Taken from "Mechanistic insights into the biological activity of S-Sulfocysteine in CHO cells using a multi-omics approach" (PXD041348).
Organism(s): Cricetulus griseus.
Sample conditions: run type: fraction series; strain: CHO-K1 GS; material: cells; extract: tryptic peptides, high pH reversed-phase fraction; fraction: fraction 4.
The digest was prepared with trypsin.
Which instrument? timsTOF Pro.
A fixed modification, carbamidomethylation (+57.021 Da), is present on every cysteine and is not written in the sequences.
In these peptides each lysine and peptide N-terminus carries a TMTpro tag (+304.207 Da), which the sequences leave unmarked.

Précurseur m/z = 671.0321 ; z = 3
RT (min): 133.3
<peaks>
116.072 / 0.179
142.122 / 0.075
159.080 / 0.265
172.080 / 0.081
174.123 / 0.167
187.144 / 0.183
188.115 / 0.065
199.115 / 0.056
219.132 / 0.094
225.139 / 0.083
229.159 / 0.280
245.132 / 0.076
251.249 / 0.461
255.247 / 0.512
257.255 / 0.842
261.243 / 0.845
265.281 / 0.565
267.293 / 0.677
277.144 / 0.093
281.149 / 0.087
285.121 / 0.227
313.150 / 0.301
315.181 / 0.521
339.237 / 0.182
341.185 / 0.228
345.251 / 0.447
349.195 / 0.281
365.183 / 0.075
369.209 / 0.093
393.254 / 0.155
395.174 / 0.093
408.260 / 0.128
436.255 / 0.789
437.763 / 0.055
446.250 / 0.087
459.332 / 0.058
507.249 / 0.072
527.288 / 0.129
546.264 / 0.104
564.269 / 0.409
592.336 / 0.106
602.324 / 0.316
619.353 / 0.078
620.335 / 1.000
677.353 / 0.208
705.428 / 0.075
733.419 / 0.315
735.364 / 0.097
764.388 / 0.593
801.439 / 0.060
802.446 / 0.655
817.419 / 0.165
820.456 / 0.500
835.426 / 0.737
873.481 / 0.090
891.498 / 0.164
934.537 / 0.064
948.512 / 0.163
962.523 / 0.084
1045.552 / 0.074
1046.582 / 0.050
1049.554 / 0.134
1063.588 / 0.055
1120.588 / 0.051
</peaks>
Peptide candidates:
- MPSLSAATLASLGGTSSR | confident
Theoretical neutral mass: 2010.0740 Da
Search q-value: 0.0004
Measured neutral mass: 2010.074 Da
Annotation:
mz,ion
507.25,y5
564.27,y6 +G
677.35,y7 +L
764.39,y8 +S
835.43,y9 +A
948.51,y10 +L
1049.55,y11 +T
1120.59,y12 +A
436.26,b1 +M
620.34,b3 +PS
733.42,b4 +L
820.46,b5 +S
891.50,b6 +A
962.52,b7 +A
1063.59,b8 +T
546.26,y6-H2O
817.42,y9-H2O
602.32,b3-H2O
802.45,b5-H2O
873.48,b6-H2O
1045.55,b8-H2O
408.26,a1
592.34,a3
705.43,a4
934.54,a7